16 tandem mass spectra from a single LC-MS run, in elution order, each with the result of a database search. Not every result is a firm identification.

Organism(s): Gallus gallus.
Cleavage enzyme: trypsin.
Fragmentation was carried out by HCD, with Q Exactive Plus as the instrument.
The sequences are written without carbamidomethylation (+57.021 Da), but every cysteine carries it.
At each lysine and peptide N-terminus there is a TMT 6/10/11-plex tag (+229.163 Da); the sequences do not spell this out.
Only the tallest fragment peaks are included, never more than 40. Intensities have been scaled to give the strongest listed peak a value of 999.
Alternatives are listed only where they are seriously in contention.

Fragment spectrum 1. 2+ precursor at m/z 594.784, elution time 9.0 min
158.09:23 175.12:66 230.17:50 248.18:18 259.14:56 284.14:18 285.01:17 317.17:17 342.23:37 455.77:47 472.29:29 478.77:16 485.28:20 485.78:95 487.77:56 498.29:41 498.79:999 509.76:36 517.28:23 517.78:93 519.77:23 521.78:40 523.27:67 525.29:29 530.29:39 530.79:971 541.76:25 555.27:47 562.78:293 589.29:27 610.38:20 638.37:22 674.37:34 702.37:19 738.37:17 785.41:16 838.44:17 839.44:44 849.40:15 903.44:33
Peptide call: M(diox)M(ox)EIMTR (10%); M(diox)MEIM(ox)TR (10%); MM(diox)EIM(ox)TR (5%)
Measured neutral mass: 1187.553 Da
Marked peaks, taking the likeliest candidate:
158.09 23 y1-NH3+
175.12 66 y1+
230.17 50 tag ion
248.18 18 ?
259.14 56 y2-NH3+
284.14 18 ?
285.01 17 ?
317.17 17 ?
342.23 37 ?
455.77 47 ?
472.29 29 ?
478.77 16 ?
485.28 20 ?
485.78 95 ?
487.77 56 ?
498.29 41 ?
498.79 999 ?
509.76 36 ?
517.28 23 ?
517.78 93 ?
519.77 23 ?
521.78 40 ?
523.27 67 ?
525.29 29 ?
530.29 39 ?
530.79 971 ?
541.76 25 ?
555.27 47 ?
562.78 293 precursor-CH4SO++
589.29 27 ?
610.38 20 ?
638.37 22 ?
674.37 34 ?
702.37 19 ?
738.37 17 ?
785.41 16 ?
838.44 17 ?
839.44 44 ?
849.40 15 b5-CH4SO+
903.44 33 ?

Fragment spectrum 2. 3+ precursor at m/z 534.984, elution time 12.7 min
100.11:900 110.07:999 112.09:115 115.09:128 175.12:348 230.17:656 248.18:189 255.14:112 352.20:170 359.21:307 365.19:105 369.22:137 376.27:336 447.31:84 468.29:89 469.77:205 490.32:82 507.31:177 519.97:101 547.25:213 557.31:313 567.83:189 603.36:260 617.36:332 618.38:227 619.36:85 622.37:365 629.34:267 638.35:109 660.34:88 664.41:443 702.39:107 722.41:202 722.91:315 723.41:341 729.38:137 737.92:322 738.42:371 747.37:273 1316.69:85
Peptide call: EPTPQRPVVPPR picked at isotope +1 (99%)
PTMs: only the fixed ones
Molecular formula: C69[13C]4H121N20[15N]O19
Theoretical neutral mass: 1600.9252 Da
Measured neutral mass: 1601.930 Da (M+1 peak)
Marked peaks:
100.11 900 ?
110.07 999 ?
112.09 115 Imm-R-NH3
115.09 128 ?
175.12 348 y1+
230.17 656 tag ion
248.18 189 ?
255.14 112 y2-NH3+
352.20 170 y3-NH3+
359.21 307 b1+
365.19 105 ?
369.22 137 y3+
376.27 336 ?
447.31 84 ?
468.29 89 y4+
469.77 205 b6++
490.32 82 ?
507.31 177 ?
519.97 101 ?
547.25 213 ?
557.31 313 b3+
567.83 189 b8++
603.36 260 ?
617.36 332 b9++
618.38 227 ?
619.36 85 ?
622.37 365 y11++
629.34 267 ?
638.35 109 ?
660.34 88 ?
664.41 443 y6+
702.39 107 ?
722.41 202 ?
722.91 315 ?
723.41 341 ?
729.38 137 ?
737.92 322 ?
738.42 371 ?
747.37 273 ?
1316.69 85 ?

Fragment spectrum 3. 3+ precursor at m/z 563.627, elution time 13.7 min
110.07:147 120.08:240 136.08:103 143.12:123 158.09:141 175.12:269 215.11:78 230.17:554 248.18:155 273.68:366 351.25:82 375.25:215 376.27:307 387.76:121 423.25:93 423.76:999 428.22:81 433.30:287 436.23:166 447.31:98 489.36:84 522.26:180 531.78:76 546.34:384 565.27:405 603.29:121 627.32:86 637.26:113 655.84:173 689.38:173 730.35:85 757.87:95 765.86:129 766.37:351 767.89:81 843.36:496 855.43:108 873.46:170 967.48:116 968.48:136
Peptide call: SKGN(deam)YDEGFGR (98%)
PTMs: deamidation on N4
Molecular formula: C68[13C]8H115N17[15N]2O24
Theoretical neutral mass: 1687.8571 Da
Measured neutral mass: 1687.859 Da
Marked peaks:
110.07 147 ?
120.08 240 Imm-F
136.08 103 Imm-Y
143.12 123 ?
158.09 141 y1-NH3+
175.12 269 y1+
215.11 78 y2-NH3+
230.17 554 tag ion
248.18 155 ?
273.68 366 ?
351.25 82 ?
375.25 215 ?
376.27 307 ?
387.76 121 ?
423.25 93 ?
423.76 999 b4++
428.22 81 ?
433.30 287 ?
436.23 166 y4+
447.31 98 ?
489.36 84 ?
522.26 180 ?
531.78 76 ?
546.34 384 ?
565.27 405 y5+
603.29 121 ?
627.32 86 b7++
637.26 113 ?
655.84 173 b8++
689.38 173 ?
730.35 85 ?
757.87 95 b10++
765.86 129 ?
766.37 351 ?
767.89 81 ?
843.36 496 y7+
855.43 108 ?
873.46 170 ?
967.48 116 ?
968.48 136 ?

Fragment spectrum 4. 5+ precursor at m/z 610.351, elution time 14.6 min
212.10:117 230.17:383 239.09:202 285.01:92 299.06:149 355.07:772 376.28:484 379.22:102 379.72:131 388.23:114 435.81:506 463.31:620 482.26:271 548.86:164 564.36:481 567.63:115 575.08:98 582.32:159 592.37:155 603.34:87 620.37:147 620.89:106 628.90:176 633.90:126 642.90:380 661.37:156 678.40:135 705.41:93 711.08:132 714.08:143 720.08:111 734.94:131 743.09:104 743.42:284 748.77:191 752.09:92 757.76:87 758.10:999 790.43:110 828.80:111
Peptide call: LGIKPESTPSPHRPTTNPNTSK picked at isotope +1 (98%)
PTMs: only the fixed ones
Molecular formula: C125[13C]12H227N34[15N]3O40
Theoretical neutral mass: 3045.7180 Da
Measured neutral mass: 3046.719 Da (M+1 peak)
Marked peaks:
212.10 117 internal NP
230.17 383 tag ion
239.09 202 ?
285.01 92 ?
299.06 149 ?
355.07 772 ?
376.28 484 y1+
379.22 102 y5-H2O++
379.72 131 y5-NH3++
388.23 114 y5++
435.81 506 b4++
463.31 620 y2+
482.26 271 ?
548.86 164 b6++
564.36 481 y3+
567.63 115 ?
575.08 98 ?
582.32 159 ?
592.37 155 b7++
603.34 87 ?
620.37 147 b13+++
620.89 106 ?
628.90 176 ?
633.90 126 b8-H2O++
642.90 380 b8++
661.37 156 y4-NH3+
678.40 135 y4+
705.41 93 ?
711.08 132 ?
714.08 143 ?
720.08 111 b16+++
734.94 131 b10++
743.09 104 ?
743.42 284 ?
748.77 191 ?
752.09 92 ?
757.76 87 ?
758.10 999 b17+++
790.43 110 ?
828.80 111 ?

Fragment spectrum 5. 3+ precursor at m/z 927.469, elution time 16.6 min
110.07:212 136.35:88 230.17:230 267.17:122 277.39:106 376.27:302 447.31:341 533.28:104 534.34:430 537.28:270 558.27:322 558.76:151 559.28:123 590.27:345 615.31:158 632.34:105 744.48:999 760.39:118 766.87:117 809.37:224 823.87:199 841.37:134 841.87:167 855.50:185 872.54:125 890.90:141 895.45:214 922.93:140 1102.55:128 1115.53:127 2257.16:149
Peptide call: RCEEM(ox)LN(deam)GSQTEVQQPLSAK (85%)
PTMs: oxidation on M5 and deamidation on N7
Molecular formula: C109[13C]8H196N30[15N]2O41S2
Theoretical neutral mass: 2779.3886 Da
Measured neutral mass: 2779.385 Da
Marked peaks:
110.07 212 ?
136.35 88 ?
230.17 230 tag ion
267.17 122 ?
277.39 106 ?
376.27 302 y1+
447.31 341 y2+
533.28 104 ?
534.34 430 y3+
537.28 270 ?
558.27 322 ?
558.76 151 ?
559.28 123 ?
590.27 345 b7++
615.31 158 ?
632.34 105 ?
744.48 999 y5+
760.39 118 ?
766.87 117 ?
809.37 224 ?
823.87 199 ?
841.37 134 b12++
841.87 167 b12++ 13C
855.50 185 ?
872.54 125 y6+
890.90 141 b13++
895.45 214 ?
922.93 140 ?
1102.55 128 ?
1115.53 127 b17-NH3++
2257.16 149 ?

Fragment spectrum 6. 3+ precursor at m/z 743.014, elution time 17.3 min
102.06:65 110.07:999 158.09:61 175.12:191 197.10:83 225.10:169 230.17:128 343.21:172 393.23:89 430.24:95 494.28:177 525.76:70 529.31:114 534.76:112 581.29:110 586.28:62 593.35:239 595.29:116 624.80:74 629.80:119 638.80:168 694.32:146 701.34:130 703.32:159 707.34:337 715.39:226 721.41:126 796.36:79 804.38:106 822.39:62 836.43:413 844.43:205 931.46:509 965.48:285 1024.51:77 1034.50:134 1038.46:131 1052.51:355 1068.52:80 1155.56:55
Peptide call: YTVQDESHSEW(ox)VSCVR (50%)
Measured neutral mass: 2226.020 Da
Marked peaks:
102.06 65 Imm-E
110.07 999 Imm-H
158.09 61 y1-NH3+
175.12 191 y1+
197.10 83 internal SH-CO
225.10 169 internal SH
230.17 128 tag ion
343.21 172 ?
393.23 89 b1+
430.24 95 ?
494.28 177 b2+
525.76 70 ?
529.31 114 ?
534.76 112 ?
581.29 110 ?
586.28 62 b8-H2O++
593.35 239 b3+
595.29 116 b8++
624.80 74 ?
629.80 119 b9-H2O++
638.80 168 b9++
694.32 146 b10-H2O++
701.34 130 ?
703.32 159 b10++
707.34 337 ?
715.39 226 ?
721.41 126 b4+
796.36 79 ?
804.38 106 ?
822.39 62 y6+
836.43 413 b5+
844.43 205 ?
931.46 509 ?
965.48 285 b6+
1024.51 77 a7+
1034.50 134 b7-H2O+
1038.46 131 y8+
1052.51 355 b7+
1068.52 80 ?
1155.56 55 ?

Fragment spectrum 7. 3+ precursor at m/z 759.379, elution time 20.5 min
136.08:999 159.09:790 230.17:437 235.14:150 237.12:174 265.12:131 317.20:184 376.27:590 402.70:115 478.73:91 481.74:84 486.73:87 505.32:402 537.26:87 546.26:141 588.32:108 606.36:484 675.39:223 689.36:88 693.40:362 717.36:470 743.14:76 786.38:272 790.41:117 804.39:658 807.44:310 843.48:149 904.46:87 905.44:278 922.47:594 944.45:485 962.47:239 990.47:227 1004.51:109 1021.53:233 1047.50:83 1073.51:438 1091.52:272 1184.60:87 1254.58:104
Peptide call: SPSSESWTYVDNSTEK picked at isotope +1 (99%)
PTMs: only the fixed ones
Molecular formula: C93[13C]8H153N21[15N]2O36
Theoretical neutral mass: 2274.1058 Da
Measured neutral mass: 2275.115 Da (M+1 peak)
Marked peaks:
136.08 999 Imm-Y
159.09 790 Imm-W
230.17 437 tag ion
235.14 150 ?
237.12 174 internal TY-CO
265.12 131 internal TY
317.20 184 b1+
376.27 590 y1+
402.70 115 ?
478.73 91 ?
481.74 84 ?
486.73 87 ?
505.32 402 y2+
537.26 87 ?
546.26 141 ?
588.32 108 b4+
606.36 484 y3+
675.39 223 y4-H2O+
689.36 88 a5+
693.40 362 y4+
717.36 470 b5+
743.14 76 ?
786.38 272 b6-H2O+
790.41 117 y5-NH3+
804.39 658 b6+
807.44 310 y5+
843.48 149 ?
904.46 87 y6-H2O+
905.44 278 y6-NH3+
922.47 594 y6+
944.45 485 ?
962.47 239 a7+
990.47 227 b7+
1004.51 109 y7-NH3+
1021.53 233 y7+
1047.50 83 ?
1073.51 438 b8-H2O+
1091.52 272 b8+
1184.60 87 y8+
1254.58 104 b9+

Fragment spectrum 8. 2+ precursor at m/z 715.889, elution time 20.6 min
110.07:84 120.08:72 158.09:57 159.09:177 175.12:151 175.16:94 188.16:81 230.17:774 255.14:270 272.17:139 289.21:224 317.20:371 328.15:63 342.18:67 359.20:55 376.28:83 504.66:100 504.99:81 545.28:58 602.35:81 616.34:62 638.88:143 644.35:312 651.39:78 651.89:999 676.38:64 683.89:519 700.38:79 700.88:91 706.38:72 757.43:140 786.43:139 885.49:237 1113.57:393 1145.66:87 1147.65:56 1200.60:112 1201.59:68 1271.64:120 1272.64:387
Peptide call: SPTELQWSPR picked at isotope +1 (99%)
PTMs: only the fixed ones
Molecular formula: C61[13C]4H101N16[15N]O19
Theoretical neutral mass: 1428.7564 Da
Measured neutral mass: 1429.763 Da (M+1 peak)
Marked peaks:
110.07 84 ?
120.08 72 ?
158.09 57 y1-NH3+
159.09 177 Imm-W
175.12 151 y1+
175.16 94 ?
188.16 81 ?
230.17 774 tag ion
255.14 270 y2-NH3+
272.17 139 y2+
289.21 224 a1+
317.20 371 b1+
328.15 63 internal PTE
342.18 67 y3-NH3+
359.20 55 y3+
376.28 83 ?
504.66 100 ?
504.99 81 ?
545.28 58 y4+
602.35 81 ?
616.34 62 ?
638.88 143 ?
644.35 312 b4+
651.39 78 ?
651.89 999 ?
676.38 64 ?
683.89 519 ?
700.38 79 ?
700.88 91 ?
706.38 72 precursor-H2O++
757.43 140 b5+
786.43 139 y6+
885.49 237 b6+
1113.57 393 y9+
1145.66 87 ?
1147.65 56 ?
1200.60 112 ?
1201.59 68 ?
1271.64 120 ?
1272.64 387 ?

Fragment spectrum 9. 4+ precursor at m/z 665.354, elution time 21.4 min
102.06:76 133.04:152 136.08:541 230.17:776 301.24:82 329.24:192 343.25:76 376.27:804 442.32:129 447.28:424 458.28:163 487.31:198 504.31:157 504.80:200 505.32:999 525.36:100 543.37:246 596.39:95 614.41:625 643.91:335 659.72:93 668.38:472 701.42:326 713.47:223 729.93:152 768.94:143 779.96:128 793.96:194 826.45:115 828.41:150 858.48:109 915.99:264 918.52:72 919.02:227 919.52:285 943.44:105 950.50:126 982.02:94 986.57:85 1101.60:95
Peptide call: VLTAVSEKDGQEDCYEK (99%)
PTMs: only the fixed ones
Molecular formula: C106[13C]12H191N24[15N]3O39S
Theoretical neutral mass: 2657.3827 Da
Measured neutral mass: 2657.387 Da
Peptide ends: one end was not made by the enzyme
Marked peaks:
102.06 76 Imm-E
133.04 152 Imm-C(cam)
136.08 541 Imm-Y
230.17 776 tag ion
301.24 82 a1+
329.24 192 b1+
343.25 76 ?
376.27 804 y1+
442.32 129 b2+
447.28 424 ?
458.28 163 ?
487.31 198 y2-H2O+
504.31 157 ?
504.80 200 ?
505.32 999 y2+
525.36 100 b3-H2O+
543.37 246 b3+
596.39 95 b4-H2O+
614.41 625 b4+
643.91 335 b8++
659.72 93 ?
668.38 472 y3+
701.42 326 b9++
713.47 223 b5+
729.93 152 b10++
768.94 143 ?
779.96 128 ?
793.96 194 b11++
826.45 115 ?
828.41 150 y4+
858.48 109 b12++
915.99 264 b13++
918.52 72 ?
919.02 227 ?
919.52 285 ?
943.44 105 y5+
950.50 126 ?
982.02 94 ?
986.57 85 ?
1101.60 95 ?

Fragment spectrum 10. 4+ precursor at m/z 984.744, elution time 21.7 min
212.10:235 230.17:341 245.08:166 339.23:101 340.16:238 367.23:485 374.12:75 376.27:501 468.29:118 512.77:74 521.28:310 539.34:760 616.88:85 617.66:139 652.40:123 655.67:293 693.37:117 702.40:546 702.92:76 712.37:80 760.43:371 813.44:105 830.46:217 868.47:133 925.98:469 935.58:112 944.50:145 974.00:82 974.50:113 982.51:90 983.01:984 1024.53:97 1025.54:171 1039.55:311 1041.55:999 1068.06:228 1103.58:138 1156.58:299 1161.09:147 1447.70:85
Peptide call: HPNKPSLATDSEDNIGADEESLDPNQYYK picked at isotope +1 (99%)
PTMs: only the fixed ones
Molecular formula: C162[13C]12H267N40[15N]3O60
Theoretical neutral mass: 3933.9477 Da
Measured neutral mass: 3934.947 Da (M+1 peak)
Marked peaks:
212.10 235 internal PN
230.17 341 tag ion
245.08 166 internal ED
339.23 101 a1+
340.16 238 internal PNQ
367.23 485 b1+
374.12 75 internal DEE
376.27 501 y1+
468.29 118 b4++
512.77 74 y6-NH3++
521.28 310 y6++
539.34 760 y2+
616.88 85 b7++
617.66 139 b13+++
652.40 123 b8++
655.67 293 b14+++
693.37 117 b15+++
702.40 546 y3+
702.92 76 b9++
712.37 80 b16+++
760.43 371 b10++
813.44 105 y4-NH3+
830.46 217 y4+
868.47 133 b12++
925.98 469 b13++
935.58 112 b4+
944.50 145 y5+
974.00 82 b14-H2O++
974.50 113 b14-NH3++
982.51 90 ?
983.01 984 b14++
1024.53 97 y6-NH3+
1025.54 171 y6-NH3+ 13C
1039.55 311 b15++
1041.55 999 y6+
1068.06 228 b16++
1103.58 138 b17++
1156.58 299 y7+
1161.09 147 b18++
1447.70 85 b23++

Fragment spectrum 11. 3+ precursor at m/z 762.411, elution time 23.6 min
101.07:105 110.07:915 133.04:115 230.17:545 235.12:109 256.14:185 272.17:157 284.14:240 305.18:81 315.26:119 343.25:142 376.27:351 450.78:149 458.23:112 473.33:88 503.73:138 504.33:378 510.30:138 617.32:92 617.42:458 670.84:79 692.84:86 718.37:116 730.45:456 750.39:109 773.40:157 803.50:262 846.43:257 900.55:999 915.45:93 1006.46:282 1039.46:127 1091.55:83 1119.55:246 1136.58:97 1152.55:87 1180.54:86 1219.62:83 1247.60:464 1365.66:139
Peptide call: LNCTQCLQHPWLQK picked at isotope +1 (99%)
PTMs: only the fixed ones
Molecular formula: C95[13C]8H164N26[15N]2O26S2
Theoretical neutral mass: 2283.2022 Da
Measured neutral mass: 2284.211 Da (M+1 peak)
Marked peaks:
101.07 105 Imm-Q
110.07 915 Imm-H
133.04 115 Imm-C(cam)
230.17 545 tag ion
235.12 109 internal HP
256.14 185 internal PW-CO
272.17 157 ?
284.14 240 internal PW
305.18 81 ?
315.26 119 a1+
343.25 142 b1+
376.27 351 y1+
450.78 149 y5++
458.23 112 ?
473.33 88 ?
503.73 138 ?
504.33 378 y2+
510.30 138 ?
617.32 92 b3+
617.42 458 y3+
670.84 79 ?
692.84 86 b9++
718.37 116 b4+
730.45 456 ?
750.39 109 ?
773.40 157 ?
803.50 262 y4+
846.43 257 b5+
900.55 999 y5+
915.45 93 ?
1006.46 282 b6+
1039.46 127 ?
1091.55 83 a7+
1119.55 246 b7+
1136.58 97 ?
1152.55 87 ?
1180.54 86 ?
1219.62 83 ?
1247.60 464 b8+
1365.66 139 ?

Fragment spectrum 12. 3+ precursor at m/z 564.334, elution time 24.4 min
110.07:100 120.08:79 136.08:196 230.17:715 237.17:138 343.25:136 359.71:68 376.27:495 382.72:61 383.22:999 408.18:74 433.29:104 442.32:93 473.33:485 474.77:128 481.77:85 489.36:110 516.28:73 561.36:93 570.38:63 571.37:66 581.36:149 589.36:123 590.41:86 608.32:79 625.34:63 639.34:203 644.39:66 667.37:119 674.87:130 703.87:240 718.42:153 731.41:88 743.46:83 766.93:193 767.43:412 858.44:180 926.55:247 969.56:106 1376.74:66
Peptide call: IVQQLDVGPNK with a sodium ion in place of a proton (+21.982 Da); the site is not settled (60%); IVQQLDVGNPK plus a sodium ion in place of a proton (+21.982 Da), site not determined (30%)
Measured neutral mass: 1689.980 Da
Marked peaks, taking the likeliest candidate:
110.07 100 ?
120.08 79 ?
136.08 196 ?
230.17 715 tag ion
237.17 138 ?
343.25 136 b1+
359.71 68 ?
376.27 495 y1+
382.72 61 ?
383.22 999 ?
408.18 74 ?
433.29 104 ?
442.32 93 b2+
473.33 485 ?
474.77 128 ?
481.77 85 ?
489.36 110 ?
516.28 73 ?
561.36 93 ?
570.38 63 b3+
571.37 66 ?
581.36 149 ?
589.36 123 ?
590.41 86 ?
608.32 79 ?
625.34 63 y9++
639.34 203 ?
644.39 66 y4+
667.37 119 ?
674.87 130 y10++
703.87 240 ?
718.42 153 ?
731.41 88 ?
743.46 83 y5+
766.93 193 ?
767.43 412 ?
858.44 180 ?
926.55 247 ?
969.56 106 ?
1376.74 66 ?

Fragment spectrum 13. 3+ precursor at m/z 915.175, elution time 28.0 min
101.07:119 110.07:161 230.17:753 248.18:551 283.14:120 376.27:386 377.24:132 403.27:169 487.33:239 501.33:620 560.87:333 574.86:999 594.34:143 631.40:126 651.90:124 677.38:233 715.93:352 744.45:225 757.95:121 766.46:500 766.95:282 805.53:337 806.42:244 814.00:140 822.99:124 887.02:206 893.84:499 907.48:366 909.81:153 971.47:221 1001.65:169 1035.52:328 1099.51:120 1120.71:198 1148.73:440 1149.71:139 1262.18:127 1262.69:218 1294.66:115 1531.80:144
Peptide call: FAKPVFPGQTLQTEM(ox)W(diox)K (90%)
PTMs: oxidation on M15 and dioxidation on W16
Molecular formula: C119[13C]12H202N25[15N]3O33S
Theoretical neutral mass: 2742.5023 Da
Measured neutral mass: 2742.503 Da
Marked peaks:
101.07 119 Imm-Q
110.07 161 ?
230.17 753 tag ion
248.18 551 ?
283.14 120 internal PGQ
376.27 386 y1+
377.24 132 b1+
403.27 169 b3++
487.33 239 ?
501.33 620 b5++
560.87 333 ?
574.86 999 b6++
594.34 143 y2+
631.40 126 ?
651.90 124 b8++
677.38 233 y3-CH4SO+
715.93 352 b9++
744.45 225 ?
757.95 121 b10-NH3++
766.46 500 b10++
766.95 282 ?
805.53 337 b3+
806.42 244 y4-CH4SO+
814.00 140 b11-H2O++
822.99 124 b11++
887.02 206 b12++
893.84 499 precursor-CH4SO+++
907.48 366 ?
909.81 153 ?
971.47 221 y5+
1001.65 169 b5+
1035.52 328 y6-CH4SO+
1099.51 120 y6+
1120.71 198 ?
1148.73 440 b6+
1149.71 139 ?
1262.18 127 ?
1262.69 218 ?
1294.66 115 ?
1531.80 144 ?

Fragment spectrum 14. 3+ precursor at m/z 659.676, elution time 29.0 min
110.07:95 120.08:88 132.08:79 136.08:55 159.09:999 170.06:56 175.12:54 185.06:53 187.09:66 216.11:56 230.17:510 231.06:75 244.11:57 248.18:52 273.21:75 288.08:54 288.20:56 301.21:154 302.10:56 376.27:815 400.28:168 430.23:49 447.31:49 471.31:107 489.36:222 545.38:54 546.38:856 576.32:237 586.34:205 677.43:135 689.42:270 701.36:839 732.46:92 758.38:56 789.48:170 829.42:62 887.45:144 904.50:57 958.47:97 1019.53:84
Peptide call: AVADDWAN(deam)DGWGLK (90%)
PTMs: deamidation on N8
Molecular formula: C84[13C]8H135N19[15N]2O27
Theoretical neutral mass: 1976.0045 Da
Measured neutral mass: 1976.006 Da
Marked peaks:
110.07 95 ?
120.08 88 ?
132.08 79 ?
136.08 55 ?
159.09 999 Imm-W
170.06 56 ?
175.12 54 ?
185.06 53 ?
187.09 66 ?
216.11 56 internal GW-CO
230.17 510 tag ion
231.06 75 internal DD
244.11 57 internal GW
248.18 52 ?
273.21 75 a1+
288.08 54 internal N(deam)DG
288.20 56 ?
301.21 154 b1+
302.10 56 internal ADD
376.27 815 y1+
400.28 168 b2+
430.23 49 ?
447.31 49 ?
471.31 107 b3+
489.36 222 y2+
545.38 54 ?
546.38 856 y3+
576.32 237 ?
586.34 205 b4+
677.43 135 ?
689.42 270 ?
701.36 839 b5+
732.46 92 y4+
758.38 56 ?
789.48 170 y5+
829.42 62 ?
887.45 144 b6+
904.50 57 y6+
958.47 97 b7+
1019.53 84 y7+

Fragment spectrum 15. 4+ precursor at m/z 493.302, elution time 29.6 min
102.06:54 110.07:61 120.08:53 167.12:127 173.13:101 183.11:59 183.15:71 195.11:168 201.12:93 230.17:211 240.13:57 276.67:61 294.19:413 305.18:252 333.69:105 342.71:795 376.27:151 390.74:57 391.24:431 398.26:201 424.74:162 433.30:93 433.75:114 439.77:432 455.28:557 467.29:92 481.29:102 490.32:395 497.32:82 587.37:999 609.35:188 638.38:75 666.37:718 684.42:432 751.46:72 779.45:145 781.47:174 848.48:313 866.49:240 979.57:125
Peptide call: PAGPGGLSLLPPPPGGK (99%)
PTMs: only the fixed ones
Molecular formula: C86[13C]8H154N20[15N]2O23
Theoretical neutral mass: 1969.1766 Da
Measured neutral mass: 1969.179 Da
Marked peaks:
102.06 54 ?
110.07 61 ?
120.08 53 ?
167.12 127 internal PP-CO
173.13 101 internal LS-CO
183.11 59 internal LS-H2O
183.15 71 ?
195.11 168 internal PP
201.12 93 internal LS
230.17 211 tag ion
240.13 57 ?
276.67 61 ?
294.19 413 y4++
305.18 252 ?
333.69 105 ?
342.71 795 y5++
376.27 151 y1+
390.74 57 ?
391.24 431 y6++
398.26 201 b2+
424.74 162 ?
433.30 93 y2+
433.75 114 ?
439.77 432 y7++
455.28 557 b3+
467.29 92 ?
481.29 102 ?
490.32 395 y3+
497.32 82 ?
587.37 999 y4+
609.35 188 b5+
638.38 75 a6+
666.37 718 b6+
684.42 432 y5+
751.46 72 a7+
779.45 145 b7+
781.47 174 y6+
848.48 313 b8-H2O+
866.49 240 b8+
979.57 125 b9+

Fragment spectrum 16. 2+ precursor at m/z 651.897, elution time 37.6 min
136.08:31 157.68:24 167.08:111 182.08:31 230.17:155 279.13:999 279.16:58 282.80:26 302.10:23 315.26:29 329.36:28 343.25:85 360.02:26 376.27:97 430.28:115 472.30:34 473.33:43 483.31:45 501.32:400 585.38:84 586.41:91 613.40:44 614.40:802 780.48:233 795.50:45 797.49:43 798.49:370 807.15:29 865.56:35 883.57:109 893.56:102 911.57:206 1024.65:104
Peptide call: LSALPSLLPY (99%)
PTMs: only the fixed ones
Molecular formula: C60[13C]4H104N11[15N]O16
Theoretical neutral mass: 1301.7798 Da
Measured neutral mass: 1301.779 Da
Peptide ends: one end was not made by the enzyme
Marked peaks:
136.08 31 Imm-Y
157.68 24 ?
167.08 111 ?
182.08 31 y1+
230.17 155 tag ion
279.13 999 y2+
279.16 58 ?
282.80 26 ?
302.10 23 ?
315.26 29 a1+
329.36 28 ?
343.25 85 b1+
360.02 26 ?
376.27 97 ?
430.28 115 b2+
472.30 34 ?
473.33 43 a3+
483.31 45 b3-H2O+
501.32 400 b3+
585.38 84 ?
586.41 91 a4+
613.40 44 ?
614.40 802 b4+
780.48 233 b6-H2O+
795.50 45 ?
797.49 43 ?
798.49 370 b6+
807.15 29 ?
865.56 35 ?
883.57 109 ?
893.56 102 b7-H2O+
911.57 206 b7+
1024.65 104 b8+